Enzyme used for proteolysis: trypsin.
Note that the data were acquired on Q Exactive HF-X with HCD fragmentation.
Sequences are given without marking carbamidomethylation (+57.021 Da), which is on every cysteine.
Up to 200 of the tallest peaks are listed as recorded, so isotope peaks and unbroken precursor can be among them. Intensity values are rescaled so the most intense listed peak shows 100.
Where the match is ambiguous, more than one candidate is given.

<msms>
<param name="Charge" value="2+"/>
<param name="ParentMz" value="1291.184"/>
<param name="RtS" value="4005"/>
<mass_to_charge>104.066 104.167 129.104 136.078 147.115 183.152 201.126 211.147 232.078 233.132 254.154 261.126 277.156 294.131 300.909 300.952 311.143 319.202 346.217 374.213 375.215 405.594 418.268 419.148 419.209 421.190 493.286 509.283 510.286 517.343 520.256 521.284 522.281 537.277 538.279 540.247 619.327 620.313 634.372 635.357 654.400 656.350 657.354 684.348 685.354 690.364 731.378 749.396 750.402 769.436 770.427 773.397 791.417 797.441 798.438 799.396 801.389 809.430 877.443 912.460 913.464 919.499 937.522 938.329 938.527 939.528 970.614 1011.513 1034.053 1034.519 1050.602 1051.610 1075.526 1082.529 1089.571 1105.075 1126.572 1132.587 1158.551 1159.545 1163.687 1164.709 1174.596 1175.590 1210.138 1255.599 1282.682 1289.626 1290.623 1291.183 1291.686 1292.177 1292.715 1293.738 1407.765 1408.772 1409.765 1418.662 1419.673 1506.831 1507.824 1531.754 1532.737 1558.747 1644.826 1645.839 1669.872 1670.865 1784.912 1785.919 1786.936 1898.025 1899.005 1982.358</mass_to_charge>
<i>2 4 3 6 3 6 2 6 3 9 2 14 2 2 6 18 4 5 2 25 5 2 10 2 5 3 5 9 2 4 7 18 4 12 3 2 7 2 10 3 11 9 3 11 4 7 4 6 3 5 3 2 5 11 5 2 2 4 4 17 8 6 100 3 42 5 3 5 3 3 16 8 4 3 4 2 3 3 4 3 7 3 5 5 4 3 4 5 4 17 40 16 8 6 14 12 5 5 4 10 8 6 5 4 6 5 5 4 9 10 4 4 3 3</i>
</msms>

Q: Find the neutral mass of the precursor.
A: 2580.353 Da, found by subtracting 1.00728 from the m/z and multiplying the difference by 2.

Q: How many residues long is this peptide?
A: Residues: 22.

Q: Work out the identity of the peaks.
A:
m/z 129.104: y1-H2O
m/z 136.078: imm Y
m/z 147.115: y1
m/z 183.152: int PI-CO
m/z 211.147: int PI
m/z 233.132: a2
m/z 261.126: b2
m/z 277.156: int IY
m/z 311.143: int YF
m/z 319.202: y3
m/z 346.217: a3
m/z 374.213: b3
m/z 375.215: b3 13C
m/z 418.268: y4
m/z 421.190: int PGEH
m/z 509.283: a4
m/z 510.286: a4 13C
m/z 517.343: y5
m/z 520.256: int PGEHV
m/z 521.284: int PIYF
m/z 537.277: b4
m/z 538.279: b4 13C
m/z 619.327: int PGEHVV
m/z 634.372: int PIYFI
m/z 654.400: y6
m/z 656.350: a5
m/z 657.354: a5 13C
m/z 684.348: b5
m/z 685.354: b5 13C
m/z 749.396: int PIYFID
m/z 750.402: int PIYFID 13C
m/z 769.436: a6
m/z 797.441: b6
m/z 798.438: b6 13C
m/z 912.460: b7
m/z 913.464: b7 13C
m/z 919.499: y9-H2O
m/z 937.522: y9
m/z 938.527: y9 13C
m/z 939.528: y9 13C2
m/z 1050.602: y10
m/z 1051.610: y10 13C
m/z 1075.526: b8
m/z 1163.687: y11
m/z 1174.596: b9
m/z 1175.590: b9 13C
m/z 1282.682: precursor-NH3^2
m/z 1291.183: precursor^2
m/z 1291.686: precursor^2 13C
m/z 1292.177: precursor^2 13C2
m/z 1407.765: y13
m/z 1408.772: y13 13C
m/z 1409.765: y13 13C2
m/z 1418.662: b11
m/z 1419.673: b11 13C
m/z 1506.831: y14
m/z 1507.824: y14 13C
m/z 1531.754: b12
m/z 1644.826: b13
m/z 1645.839: b13 13C
m/z 1784.912: y16
m/z 1785.919: y16 13C
m/z 1786.936: y16 13C2
m/z 1898.025: y17

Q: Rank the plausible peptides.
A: YPIYFIDYVDELIPGEHVVATK 98%

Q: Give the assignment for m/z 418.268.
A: For m/z 418.268, the assignment is y4: the last 4 residues (VATK), charge 1+.

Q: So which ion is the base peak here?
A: m/z 937.522 is y9: the last 9 residues (PGEHVVATK), charge 1+.

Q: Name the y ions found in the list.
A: y1, y3, y4, y5, y6, y9, y10, y11, y13, y14, y16 and y17.

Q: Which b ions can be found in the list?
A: b2, b3, b4, b5, b6, b7, b8, b9, b11, b12 and b13.